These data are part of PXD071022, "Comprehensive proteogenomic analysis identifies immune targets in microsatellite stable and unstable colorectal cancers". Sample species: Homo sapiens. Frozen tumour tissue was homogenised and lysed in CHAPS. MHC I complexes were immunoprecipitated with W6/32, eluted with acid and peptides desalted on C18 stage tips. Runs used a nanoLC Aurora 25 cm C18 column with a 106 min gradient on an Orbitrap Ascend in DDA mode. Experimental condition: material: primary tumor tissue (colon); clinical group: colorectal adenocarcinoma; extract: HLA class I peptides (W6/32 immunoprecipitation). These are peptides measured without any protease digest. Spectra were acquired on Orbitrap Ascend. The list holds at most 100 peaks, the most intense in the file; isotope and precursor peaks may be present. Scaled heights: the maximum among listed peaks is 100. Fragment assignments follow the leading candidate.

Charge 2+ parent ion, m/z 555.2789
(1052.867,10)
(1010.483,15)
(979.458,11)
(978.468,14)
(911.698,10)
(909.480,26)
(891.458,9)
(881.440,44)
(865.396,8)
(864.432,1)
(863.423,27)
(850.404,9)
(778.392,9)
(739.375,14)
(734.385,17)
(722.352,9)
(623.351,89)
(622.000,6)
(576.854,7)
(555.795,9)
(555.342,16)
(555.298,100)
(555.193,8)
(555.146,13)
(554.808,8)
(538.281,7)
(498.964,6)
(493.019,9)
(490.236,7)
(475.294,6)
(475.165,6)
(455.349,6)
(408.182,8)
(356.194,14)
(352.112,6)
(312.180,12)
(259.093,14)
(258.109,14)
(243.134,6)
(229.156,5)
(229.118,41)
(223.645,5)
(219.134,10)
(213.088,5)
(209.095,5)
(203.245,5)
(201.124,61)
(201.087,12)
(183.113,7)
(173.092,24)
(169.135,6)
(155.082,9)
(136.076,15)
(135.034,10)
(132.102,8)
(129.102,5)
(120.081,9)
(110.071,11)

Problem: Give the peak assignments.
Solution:
110.07 immonium H
132.10 y1
155.08 PG internal
201.12 a2
219.13 y2
229.12 b2
259.09 EE internal
312.18 y6^2+
356.19 y3
623.35 y6
734.39 y7-H2O
863.42 y8-H2O
864.43 y8-H2O M+1
881.44 y8
1010.48 y9

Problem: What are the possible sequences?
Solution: VEEEPGIHSL
ID confidence: 0.99
Alternative assignments: -

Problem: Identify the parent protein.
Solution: Hypoxia up-regulated protein 1 (HYOU1, Q9Y4L1), residues 453 to 462.

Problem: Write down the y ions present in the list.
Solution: y1, y2, y3, y6, y8 and y9.